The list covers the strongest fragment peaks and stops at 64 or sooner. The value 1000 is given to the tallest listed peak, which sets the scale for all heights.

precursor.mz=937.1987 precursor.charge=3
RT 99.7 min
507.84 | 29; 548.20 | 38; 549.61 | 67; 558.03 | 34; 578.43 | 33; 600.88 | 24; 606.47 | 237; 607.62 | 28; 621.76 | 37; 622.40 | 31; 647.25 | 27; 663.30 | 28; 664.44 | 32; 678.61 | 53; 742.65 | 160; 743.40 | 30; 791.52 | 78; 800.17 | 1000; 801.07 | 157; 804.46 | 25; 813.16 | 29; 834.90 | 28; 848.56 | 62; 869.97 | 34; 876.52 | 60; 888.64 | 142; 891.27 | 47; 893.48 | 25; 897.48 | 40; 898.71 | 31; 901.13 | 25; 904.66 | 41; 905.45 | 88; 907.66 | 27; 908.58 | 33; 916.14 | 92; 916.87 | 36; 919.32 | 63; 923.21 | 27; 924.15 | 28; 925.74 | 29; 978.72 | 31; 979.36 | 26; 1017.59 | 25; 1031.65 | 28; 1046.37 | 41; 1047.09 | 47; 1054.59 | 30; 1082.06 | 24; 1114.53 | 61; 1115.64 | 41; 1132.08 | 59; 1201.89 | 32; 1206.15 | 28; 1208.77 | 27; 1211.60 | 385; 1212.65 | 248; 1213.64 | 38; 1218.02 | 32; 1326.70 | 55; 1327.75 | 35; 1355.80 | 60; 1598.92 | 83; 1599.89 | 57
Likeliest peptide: (tmt)-K(tmt)ILEVGGSLQDPPGELAVTANSR
Conf.: confident
PTMs: a TMT 6/10/11-plex tag on the N-terminus and a TMT 6/10/11-plex tag on K1
Molecular formula: C117[13C]8H211N31[15N]2O39
Precursor mass error: -0.3 ppm
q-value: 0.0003
Protein: Protein unc-45 homolog A (UNC45A, Q9H3U1)
Measured neutral mass: 2808.574 Da
Explained peaks: 548.20 [y5], 647.25 [y6], 1017.59 [y10], 1114.53 [y11], 1211.60 [y12], 606.47 [y12^2], 1326.70 [y13], 578.43 [b7^2], 1355.80 [b9], 742.65 [b10^2], 1598.92 [b11], 800.17 [b11^2], 848.56 [b12^2], 1082.06 [b17^2], 1115.64 [y11 M+1], 1212.65 [y12 M+1], 1327.75 [y13 M+1], 1599.89 [b11 M+1]

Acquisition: Derived from Homo sapiens. The sample: fraction: 18. The sample was digested using trypsin. MS instrument: Orbitrap Fusion Lumos | fragmentation: CID. Low-resolution MS/MS; allow 0.5 m/z on fragment masses.